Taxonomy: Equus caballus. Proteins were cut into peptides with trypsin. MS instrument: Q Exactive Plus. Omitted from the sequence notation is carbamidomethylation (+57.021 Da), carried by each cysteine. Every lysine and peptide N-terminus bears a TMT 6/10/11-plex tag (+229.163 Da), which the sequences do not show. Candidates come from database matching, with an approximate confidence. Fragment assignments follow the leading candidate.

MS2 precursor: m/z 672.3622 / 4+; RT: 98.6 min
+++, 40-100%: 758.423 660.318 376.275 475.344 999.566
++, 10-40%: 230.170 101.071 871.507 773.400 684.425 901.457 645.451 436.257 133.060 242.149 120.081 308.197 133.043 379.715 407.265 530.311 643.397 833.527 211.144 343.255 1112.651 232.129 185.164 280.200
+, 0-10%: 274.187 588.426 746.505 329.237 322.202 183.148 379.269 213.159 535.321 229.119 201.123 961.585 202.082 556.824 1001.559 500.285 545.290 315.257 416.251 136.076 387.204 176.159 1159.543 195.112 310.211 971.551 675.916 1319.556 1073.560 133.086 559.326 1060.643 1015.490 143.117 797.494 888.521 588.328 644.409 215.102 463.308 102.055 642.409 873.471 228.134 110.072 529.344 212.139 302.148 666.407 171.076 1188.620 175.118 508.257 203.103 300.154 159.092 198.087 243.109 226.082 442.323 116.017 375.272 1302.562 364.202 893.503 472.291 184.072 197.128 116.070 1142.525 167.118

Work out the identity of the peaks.
376.275 [y1+] | 475.344 [y2+] | 588.426 [y3+] | 645.451 [y4+] | 833.527 [y6+] | 961.585 [y7+] | 1060.643 [y8+] | 684.425 [y11++] | 416.251 [b1+] | 545.290 [b2+] | 660.318 [b3+] | 773.400 [b4+] | 901.457 [b5+] | 1159.543 [b8+] | 472.291 [y7-H2O++] | 675.916 [y11-NH3++] | 1142.525 [b8-NH3+] | 1302.562 [b9-NH3+] | 308.197 [internal PPL] | 310.211 [internal PLV] | 407.265 [internal PPLV] | 535.321 [internal PPLVQ] | 101.071 [immonium Q] | 102.055 [immonium E] | 133.043 [immonium C(cam)] | 159.092 [immonium W] | 230.170 [cleaved tag]

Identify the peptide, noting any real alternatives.
WEDIQNSGCPPLVQSTGLVK, probability 0.99